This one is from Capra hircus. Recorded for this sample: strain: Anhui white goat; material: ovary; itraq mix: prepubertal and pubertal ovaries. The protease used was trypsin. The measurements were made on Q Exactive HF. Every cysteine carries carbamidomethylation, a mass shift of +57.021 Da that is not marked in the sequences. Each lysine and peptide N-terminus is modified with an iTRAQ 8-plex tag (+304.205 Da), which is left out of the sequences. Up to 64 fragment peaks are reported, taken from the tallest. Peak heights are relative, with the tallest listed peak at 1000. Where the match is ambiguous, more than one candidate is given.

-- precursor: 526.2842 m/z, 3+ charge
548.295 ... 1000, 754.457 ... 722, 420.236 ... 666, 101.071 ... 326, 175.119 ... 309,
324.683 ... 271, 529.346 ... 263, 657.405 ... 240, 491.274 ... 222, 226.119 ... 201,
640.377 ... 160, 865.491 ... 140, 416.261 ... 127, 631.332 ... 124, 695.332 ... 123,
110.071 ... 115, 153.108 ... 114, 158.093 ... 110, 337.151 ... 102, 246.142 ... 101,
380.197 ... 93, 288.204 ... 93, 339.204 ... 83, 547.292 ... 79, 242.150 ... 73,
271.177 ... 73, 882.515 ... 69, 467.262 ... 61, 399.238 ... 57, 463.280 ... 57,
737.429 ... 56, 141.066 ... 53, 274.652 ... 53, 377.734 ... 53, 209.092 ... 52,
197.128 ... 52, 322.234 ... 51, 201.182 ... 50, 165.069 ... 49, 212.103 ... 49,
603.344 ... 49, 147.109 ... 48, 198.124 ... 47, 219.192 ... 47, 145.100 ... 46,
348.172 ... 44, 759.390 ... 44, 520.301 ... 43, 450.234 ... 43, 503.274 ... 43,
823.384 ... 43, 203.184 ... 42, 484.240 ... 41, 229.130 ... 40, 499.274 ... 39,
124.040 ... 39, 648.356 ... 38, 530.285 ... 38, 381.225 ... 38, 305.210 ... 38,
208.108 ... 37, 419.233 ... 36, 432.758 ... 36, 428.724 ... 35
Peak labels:
m/z 548.295: b3
m/z 754.457: y6
m/z 420.236: b1
m/z 101.071: imm Q
m/z 175.119: y1
m/z 529.346: y4
m/z 657.405: y5
m/z 491.274: b2
m/z 226.119: int(QP)
m/z 640.377: y5-NH3
m/z 865.491: y7-NH3
m/z 416.261: y3
m/z 631.332: b4-CH4SO
m/z 695.332: b4
m/z 158.093: y1-NH3
m/z 288.204: y2
m/z 339.204: int(PQL)
m/z 242.150: int(QL)
m/z 271.177: y2-NH3
m/z 882.515: y7
m/z 467.262: int(QPQL)
m/z 399.238: y3-NH3
m/z 463.280: a2
m/z 737.429: y6-NH3
m/z 377.734: y6^2
m/z 198.124: int(QP-CO)
m/z 759.390: b5-CH4SO
m/z 520.301: a3
m/z 823.384: b5
m/z 530.285: b3-H2O
m/z 305.210: intact tag
Proposed sequence: DAGM[+15.9949]QPQLQIR
P(correct): 0.99
Elemental formula: C59[13C]7H113N20[15N]O21S | Monoisotopic mass: 1575.8346 Da | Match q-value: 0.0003 | Precursor neutral mass: 1575.831 Da | Residues whose order the peaks leave open: none